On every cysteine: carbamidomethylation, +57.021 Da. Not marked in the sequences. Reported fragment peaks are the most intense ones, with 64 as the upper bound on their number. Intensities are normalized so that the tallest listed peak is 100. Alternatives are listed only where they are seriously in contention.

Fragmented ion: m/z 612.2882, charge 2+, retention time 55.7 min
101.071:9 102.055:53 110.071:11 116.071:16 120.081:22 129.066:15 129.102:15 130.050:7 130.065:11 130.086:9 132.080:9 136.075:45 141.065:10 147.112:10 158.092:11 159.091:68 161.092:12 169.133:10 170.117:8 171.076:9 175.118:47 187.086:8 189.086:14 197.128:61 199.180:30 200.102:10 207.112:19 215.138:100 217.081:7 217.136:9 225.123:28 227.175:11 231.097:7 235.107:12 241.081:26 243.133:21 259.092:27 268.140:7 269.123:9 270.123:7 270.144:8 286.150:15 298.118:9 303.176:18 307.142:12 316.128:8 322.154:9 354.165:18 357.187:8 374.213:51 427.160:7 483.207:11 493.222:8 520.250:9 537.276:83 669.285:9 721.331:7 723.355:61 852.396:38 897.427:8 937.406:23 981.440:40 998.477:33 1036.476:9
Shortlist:
* ELEEWYAQR - 99%
PTMs: none | Bonds covered: 7 of 8 | Neutral mass: 1222.562 Da | Residues the ladder does not order: E1-L2
Labelled peaks:
175.118 → y1 +R
303.176 → y2 +Q
374.213 → y3 +A
537.276 → y4 +Y
723.355 → y5 +W
852.396 → y6 +E
981.440 → y7 +E
243.133 → b2 +EL
158.092 → y1-NH3
286.150 → y2-NH3
357.187 → y3-NH3
520.250 → y4-NH3
225.123 → b2-H2O
354.165 → b3-H2O
483.207 → b4-H2O
669.285 → b5-H2O
102.055 → a1
215.138 → a2
200.102 → int AQ
207.112 → int YA-CO
231.097 → int EE-CO
235.107 → int YA
241.081 → int EE-H2O
259.092 → int EE
298.118 → int EW-H2O
316.128 → int EW
101.071 → imm. Q
136.075 → imm. Y
159.091 → imm. W

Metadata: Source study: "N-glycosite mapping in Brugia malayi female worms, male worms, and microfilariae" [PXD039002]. Organism of origin: Brugia malayi. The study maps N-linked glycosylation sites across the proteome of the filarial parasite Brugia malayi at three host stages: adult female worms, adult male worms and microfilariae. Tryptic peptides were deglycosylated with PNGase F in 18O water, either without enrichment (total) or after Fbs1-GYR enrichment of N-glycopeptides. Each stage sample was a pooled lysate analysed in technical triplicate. Conditions of this sample: material: microfilariae; time: microfilariae; treatment: PNGase F deglycosylation in 18O water; extract: total tryptic peptides (no enrichment). The digestion used trypsin. Spectra from Q Exactive, fragmentation method HCD.